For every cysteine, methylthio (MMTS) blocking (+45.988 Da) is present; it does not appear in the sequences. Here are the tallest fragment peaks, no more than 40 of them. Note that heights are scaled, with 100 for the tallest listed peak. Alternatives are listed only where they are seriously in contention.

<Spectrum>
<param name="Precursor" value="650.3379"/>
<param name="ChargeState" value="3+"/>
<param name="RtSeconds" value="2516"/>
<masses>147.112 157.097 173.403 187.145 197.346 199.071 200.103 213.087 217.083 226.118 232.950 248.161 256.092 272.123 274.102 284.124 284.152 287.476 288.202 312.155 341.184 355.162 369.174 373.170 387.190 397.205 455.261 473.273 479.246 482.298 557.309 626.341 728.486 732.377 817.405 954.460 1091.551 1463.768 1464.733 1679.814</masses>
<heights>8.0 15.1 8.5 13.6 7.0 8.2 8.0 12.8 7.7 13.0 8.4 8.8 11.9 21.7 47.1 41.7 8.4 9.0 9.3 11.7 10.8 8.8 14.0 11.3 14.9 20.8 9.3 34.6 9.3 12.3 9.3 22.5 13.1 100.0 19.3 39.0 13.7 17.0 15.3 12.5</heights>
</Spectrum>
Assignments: 147.112: y1 +K, 248.161: y2 +T, 473.273: y4 +PQ, 817.405: y7 +ENT, 954.460: y8 +H, 626.341: y11(2+) +ALL, 1463.768: y13 +PD, 732.377: y13(2+), 157.097: b2 +VG, 272.123: b3 +D, 373.170: b4 +T, 455.261: y4-H2O, 355.162: b4-H2O, 199.071: int(DT-H2O), 213.087: int(PD), 217.083: int(DT), 226.118: int(PQ), 256.092: int(GDT-H2O), 274.102: int(GDT), 284.124: int(PDA), 387.190: int(GDTL), 397.205: int(LPDA)
Suggested sequence: VGDTLPDALLHENTPQTK (prob. 99%)
Calculated mass: 1947.9902 Da
Precursor error: +0.9 ppm
Cleavages seen: 10 of 17
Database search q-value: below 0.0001
Protein's organism: Diaphorina citri
Measured neutral mass: 1947.992 Da
Residues whose order the peaks leave open: V1-G2, P6-D7, A8-L10, E12-T14, P15-Q16

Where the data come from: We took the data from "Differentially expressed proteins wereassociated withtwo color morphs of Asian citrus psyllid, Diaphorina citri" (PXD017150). Sampled organism(s): Diaphorina citri. Digestion was done with trypsin. Source instrument: Q Exactive.